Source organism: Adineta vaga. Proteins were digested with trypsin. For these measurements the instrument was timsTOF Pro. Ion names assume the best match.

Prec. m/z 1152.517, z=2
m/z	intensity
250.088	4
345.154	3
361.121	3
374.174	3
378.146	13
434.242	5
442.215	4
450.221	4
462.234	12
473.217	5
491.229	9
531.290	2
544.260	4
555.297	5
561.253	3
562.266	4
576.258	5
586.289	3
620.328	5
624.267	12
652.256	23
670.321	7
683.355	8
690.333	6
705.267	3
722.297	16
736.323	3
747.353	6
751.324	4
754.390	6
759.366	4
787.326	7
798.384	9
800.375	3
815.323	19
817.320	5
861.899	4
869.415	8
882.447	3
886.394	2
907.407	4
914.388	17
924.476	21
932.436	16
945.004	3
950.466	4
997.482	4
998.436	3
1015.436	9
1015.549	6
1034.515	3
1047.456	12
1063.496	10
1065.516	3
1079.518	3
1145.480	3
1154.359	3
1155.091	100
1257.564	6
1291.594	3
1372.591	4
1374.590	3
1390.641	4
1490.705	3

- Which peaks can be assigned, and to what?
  [(250.088, "y2 +AC[Carbamidomethyl]"), (378.146, "y3 +Q"), (491.229, "y4 +L"), (562.266, "y5 +A"), (722.297, "y6 +C[Carbamidomethyl]"), (932.436, "y8 +PI"), (1047.456, "y9 +D"), (1390.641, "y12 +TEI"), (652.256, "b6"), (815.323, "b7 +Y"), (914.388, "b8 +V"), (1015.436, "b9 +T"), (1257.564, "b11 +EI"), (1372.591, "b12 +D"), (361.121, "y3-NH3"), (473.217, "y4-H2O"), (705.267, "y6-NH3"), (624.267, "a6"), (787.326, "a7"), (886.394, "a8"), (442.215, "internal-PIC[Carbamidomethyl]A"), (555.297, "internal-PIC[Carbamidomethyl]AL"), (683.355, "internal-PIC[Carbamidomethyl]ALQ")]

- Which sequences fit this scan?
  1) GMGC[Carbamidomethyl]FVYVTEIDPIC[Carbamidomethyl]ALQAC[Carbamidomethyl] (99%)

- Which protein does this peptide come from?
  Adenosylhomocysteinase (EDS130_LOCUS4973, A0A814U6Y0, Adineta ricciae), residues 340 to 359 (not unique: other genes encoding it, 12).

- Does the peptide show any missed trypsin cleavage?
  No, none.

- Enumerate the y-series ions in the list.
  y2, y3, y4, y5, y6, y8, y9 and y12.